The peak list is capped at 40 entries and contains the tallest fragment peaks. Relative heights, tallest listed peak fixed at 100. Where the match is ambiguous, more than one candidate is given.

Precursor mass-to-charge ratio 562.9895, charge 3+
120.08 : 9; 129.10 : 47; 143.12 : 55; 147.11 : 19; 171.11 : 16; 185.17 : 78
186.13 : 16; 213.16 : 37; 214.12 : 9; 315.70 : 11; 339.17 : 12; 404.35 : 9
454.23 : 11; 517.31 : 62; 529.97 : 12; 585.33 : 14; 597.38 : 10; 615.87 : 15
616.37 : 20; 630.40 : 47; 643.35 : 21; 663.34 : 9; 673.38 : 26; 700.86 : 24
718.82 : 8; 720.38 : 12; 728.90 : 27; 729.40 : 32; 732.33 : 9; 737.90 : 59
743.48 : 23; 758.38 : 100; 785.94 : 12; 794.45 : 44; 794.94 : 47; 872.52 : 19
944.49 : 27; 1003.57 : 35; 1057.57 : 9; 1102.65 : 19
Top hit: VLEDKVMEILGQGKK, 99%
Modified residues: none
Formula: C74H131N19O23S
Backbone bonds with an ion: 11 of 14
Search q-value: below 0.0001
From protein: Anti-sigma factor antagonist (C3Y92_08855, A0A4P6HQ49)
Position in protein: 27-41
Observed mass: 1685.947 Da
Order not fixed by the main ion series: G11-K14
Peak labels:
y1-18: 129.10
int. LG-28: 143.12
y1: 147.11
int. LG: 171.11
a2: 185.17
int. GK: 186.13
b2: 213.16
y6(2+): 315.70
y5: 517.31
y14(3+): 529.97
b5: 585.33
y11(2+): 615.87
y11(2+) 13C: 616.37
y6: 630.40
y12(2+): 673.38
y13-18(2+): 728.90
y13-17(2+): 729.40
y13(2+): 737.90
y7: 743.48
y14-17(2+): 785.94
y14(2+): 794.45
y8: 872.52
b8: 944.49
y9: 1003.57
b9: 1057.57
y10: 1102.65

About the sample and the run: Sample conditions: material: cells; genotype: wild type; treatment: electron donor: ethanol; dose: 20 mM; medium: sulfate basal medium with cobalt and vitamin B12; time: mid-exponential phase. The peptides result from digestion with trypsin. The fragmentation method was HCD, and the measurements were made on Orbitrap Exploris 480.